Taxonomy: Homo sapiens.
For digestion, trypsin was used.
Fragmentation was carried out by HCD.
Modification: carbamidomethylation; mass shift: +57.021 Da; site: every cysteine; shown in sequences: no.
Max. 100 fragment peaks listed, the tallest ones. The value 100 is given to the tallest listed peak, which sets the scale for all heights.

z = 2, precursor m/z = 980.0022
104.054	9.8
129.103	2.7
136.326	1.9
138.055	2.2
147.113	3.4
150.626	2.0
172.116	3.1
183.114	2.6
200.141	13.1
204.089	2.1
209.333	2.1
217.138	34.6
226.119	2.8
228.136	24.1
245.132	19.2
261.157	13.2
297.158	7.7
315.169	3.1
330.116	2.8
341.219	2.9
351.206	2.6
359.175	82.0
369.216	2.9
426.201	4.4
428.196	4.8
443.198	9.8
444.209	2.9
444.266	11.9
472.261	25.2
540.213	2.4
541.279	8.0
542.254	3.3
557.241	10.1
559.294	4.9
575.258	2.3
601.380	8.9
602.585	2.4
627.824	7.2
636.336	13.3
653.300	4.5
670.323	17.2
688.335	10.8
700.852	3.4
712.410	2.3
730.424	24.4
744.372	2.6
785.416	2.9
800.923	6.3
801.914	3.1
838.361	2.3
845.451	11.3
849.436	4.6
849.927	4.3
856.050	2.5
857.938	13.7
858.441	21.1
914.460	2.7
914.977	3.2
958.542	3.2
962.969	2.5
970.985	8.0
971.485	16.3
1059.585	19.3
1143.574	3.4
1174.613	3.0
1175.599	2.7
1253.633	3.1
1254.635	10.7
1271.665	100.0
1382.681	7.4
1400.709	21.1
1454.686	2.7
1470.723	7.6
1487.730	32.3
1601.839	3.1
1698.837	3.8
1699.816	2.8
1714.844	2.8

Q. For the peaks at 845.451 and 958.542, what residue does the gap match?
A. Observed 113.091, residue mass 113.084, matched to leucine or isoleucine (L/I).

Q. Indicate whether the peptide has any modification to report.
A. No.

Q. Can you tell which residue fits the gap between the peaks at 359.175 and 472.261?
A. Gap 113.086: leucine or isoleucine (L/I), residue mass 113.084.

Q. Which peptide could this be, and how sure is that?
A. MINLSEPDTIDERAINK (99%)

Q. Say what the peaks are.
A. 147.113 y1; 261.157 y2; 601.380 y5; 730.424 y6; 845.451 y7; 958.542 y8; 1059.585 y9; 1174.613 y10; 1271.665 y11; 636.336 y11^2; 1400.709 y12; 700.852 y12^2; 1487.730 y13; 744.372 y13^2; 800.923 y14^2; 857.938 y15^2; 245.132 b2; 359.175 b3; 472.261 b4; 559.294 b5; 688.335 b6; 1698.837 b15; 849.927 b15^2; 129.103 y1-H2O; 712.410 y6-H2O; 1254.635 y11-NH3; 627.824 y11-NH3^2; 1470.723 y13-NH3; 541.279 b5-H2O; 670.323 b6-H2O; 217.138 a2; 444.266 a4; 971.485 parent-NH3^2; 200.141 int. IN-CO; 228.136 int. IN; 297.158 int. NLS-H2O; 315.169 int. NLS; 341.219 int. INL; 444.209 int. NLSE; 104.054 imm(M); 858.441 y15^2 iso1

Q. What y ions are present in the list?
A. y1, y2, y5, y6, y7, y8, y9, y10, y11, y12, y13, y14 and y15.